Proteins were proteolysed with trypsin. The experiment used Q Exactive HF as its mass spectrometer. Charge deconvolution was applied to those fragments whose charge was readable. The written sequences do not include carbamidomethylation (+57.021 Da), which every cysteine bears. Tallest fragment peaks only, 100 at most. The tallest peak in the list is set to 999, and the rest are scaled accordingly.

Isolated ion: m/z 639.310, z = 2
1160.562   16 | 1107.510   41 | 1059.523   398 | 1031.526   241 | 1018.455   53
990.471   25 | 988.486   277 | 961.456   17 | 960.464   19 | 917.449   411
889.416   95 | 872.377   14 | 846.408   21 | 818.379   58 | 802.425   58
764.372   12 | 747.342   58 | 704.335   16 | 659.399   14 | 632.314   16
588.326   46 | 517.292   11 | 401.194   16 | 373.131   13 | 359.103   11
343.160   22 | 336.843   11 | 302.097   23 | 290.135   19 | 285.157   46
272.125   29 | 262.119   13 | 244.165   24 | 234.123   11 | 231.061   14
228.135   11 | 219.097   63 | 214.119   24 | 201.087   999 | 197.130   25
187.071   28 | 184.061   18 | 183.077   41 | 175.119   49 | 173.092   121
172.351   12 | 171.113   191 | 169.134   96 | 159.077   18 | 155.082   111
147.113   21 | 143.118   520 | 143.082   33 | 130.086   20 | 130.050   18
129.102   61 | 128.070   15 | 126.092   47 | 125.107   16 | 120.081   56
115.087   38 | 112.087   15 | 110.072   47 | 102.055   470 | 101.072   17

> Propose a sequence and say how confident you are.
{"AVNFRVDDAAEA": 0.99}

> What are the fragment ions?
219.10 y2+
290.14 y3+
1107.51 y10+
171.11 b2+
285.16 b3+
588.33 b5+
802.43 b7+
917.45 b8+
988.49 b9+
1059.52 b10+
201.09 y2-H2O+
272.13 y3-H2O+
343.16 y4-H2O+
143.12 a2+
1031.53 a10+
115.09 internal AA-CO
143.08 internal AA
159.08 internal DA-CO
187.07 internal DA
214.12 internal VN
231.06 internal DD
234.12 internal NF-CO
262.12 internal NF
302.10 internal DDA
517.29 internal VNFR
102.06 imm(E)
112.09 imm(R-NH3)
120.08 imm(F)

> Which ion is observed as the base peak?
The peak at m/z 201.087 comes from y2-H2O+, that is, the last 2 residues (EA), charge 1+ after loss of water.

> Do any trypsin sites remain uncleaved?
Count: 1. Location: after R5.

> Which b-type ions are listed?
b2, b3, b5, b7, b8, b9 and b10.